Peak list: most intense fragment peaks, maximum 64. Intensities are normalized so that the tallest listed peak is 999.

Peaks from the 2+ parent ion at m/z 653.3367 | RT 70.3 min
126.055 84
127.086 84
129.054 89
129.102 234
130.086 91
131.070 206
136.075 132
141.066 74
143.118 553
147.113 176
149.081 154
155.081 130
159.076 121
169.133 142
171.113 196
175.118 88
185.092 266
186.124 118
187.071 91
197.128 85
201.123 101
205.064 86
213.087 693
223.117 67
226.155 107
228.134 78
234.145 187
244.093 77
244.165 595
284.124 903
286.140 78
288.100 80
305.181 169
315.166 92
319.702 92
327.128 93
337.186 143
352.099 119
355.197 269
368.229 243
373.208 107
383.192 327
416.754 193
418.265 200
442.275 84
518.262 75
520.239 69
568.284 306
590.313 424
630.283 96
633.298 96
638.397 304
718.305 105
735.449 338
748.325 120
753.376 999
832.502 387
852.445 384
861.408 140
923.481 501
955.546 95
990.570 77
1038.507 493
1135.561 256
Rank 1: AVPDAVYGDLASK
Confidence: high, 99%
Also possible: none close
Modifications: none; Mass error: -1.8 ppm; Protein: Pre-mRNA-splicing factor SYF1 (AXG93_2036s1020, A0A176VVV3); Position in protein: 878-890; Species: Marchantia polymorpha; Observed mass: 1304.659 Da
Explained peaks: {"753.376": "y7", "284.124": "int(PDA)", "143.118": "a2", "923.481": "y9", "1038.507": "y10", "590.313": "y6", "852.445": "y8", "383.192": "b4", "568.284": "y11(2+)", "355.197": "a4", "1135.561": "y11", "129.102": "y1-H2O", "418.265": "y4", "171.113": "b2", "234.145": "y2", "147.113": "y1", "305.181": "y3", "136.075": "immonium Y", "130.086": "y1-NH3", "286.140": "int(DAV)"}

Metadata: Source species: Marchantia polymorpha. Proteins were digested with trypsin. Fragmentation by HCD; spectra measured on Orbitrap Exploris 480.